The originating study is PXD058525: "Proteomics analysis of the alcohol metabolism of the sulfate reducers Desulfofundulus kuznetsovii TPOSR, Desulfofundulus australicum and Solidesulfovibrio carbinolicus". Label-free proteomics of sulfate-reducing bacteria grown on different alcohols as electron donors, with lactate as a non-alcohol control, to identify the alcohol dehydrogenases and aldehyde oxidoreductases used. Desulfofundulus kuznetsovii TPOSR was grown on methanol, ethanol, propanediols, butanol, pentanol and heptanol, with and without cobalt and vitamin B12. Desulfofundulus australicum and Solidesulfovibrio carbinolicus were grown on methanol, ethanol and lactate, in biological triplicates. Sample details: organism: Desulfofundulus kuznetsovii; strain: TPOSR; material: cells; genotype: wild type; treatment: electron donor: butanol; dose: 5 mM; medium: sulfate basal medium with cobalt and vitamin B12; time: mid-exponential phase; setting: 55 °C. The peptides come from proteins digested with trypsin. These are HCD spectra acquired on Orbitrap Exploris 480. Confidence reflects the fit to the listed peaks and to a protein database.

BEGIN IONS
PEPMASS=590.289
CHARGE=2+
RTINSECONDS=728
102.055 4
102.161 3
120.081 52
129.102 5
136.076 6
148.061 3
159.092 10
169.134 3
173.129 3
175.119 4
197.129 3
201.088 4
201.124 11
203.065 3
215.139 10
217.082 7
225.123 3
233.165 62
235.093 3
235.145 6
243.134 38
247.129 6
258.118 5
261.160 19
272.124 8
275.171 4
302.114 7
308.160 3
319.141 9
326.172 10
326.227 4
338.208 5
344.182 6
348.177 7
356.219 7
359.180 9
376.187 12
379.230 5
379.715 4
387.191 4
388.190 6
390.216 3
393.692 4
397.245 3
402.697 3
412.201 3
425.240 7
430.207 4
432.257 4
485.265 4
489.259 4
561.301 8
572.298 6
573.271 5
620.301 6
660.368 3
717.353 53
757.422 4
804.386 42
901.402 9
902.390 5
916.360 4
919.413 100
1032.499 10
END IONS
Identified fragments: 175.119 (y1), 620.301 (y5), 717.353 (y6), 359.180 (y6++), 804.386 (y7), 402.697 (y7++), 919.413 (y8), 1032.499 (y9), 261.160 (b2), 376.187 (b3), 393.692 (y7-H2O++), 901.402 (y8-H2O), 902.390 (y8-NH3), 233.165 (a2), 203.065 (internal-DS), 102.055 (immonium E), 120.081 (immonium F)
Interpretation: FLDSPTENTR (prob. 0.99)
Mods: none
Molecular formula: C50H78N14O19
Theoretical neutral mass: 1178.5568 Da
Backbone bonds with an ion: 6 of 9
Measured neutral mass: 1178.563 Da
Order not shown by the fragments: T6-T9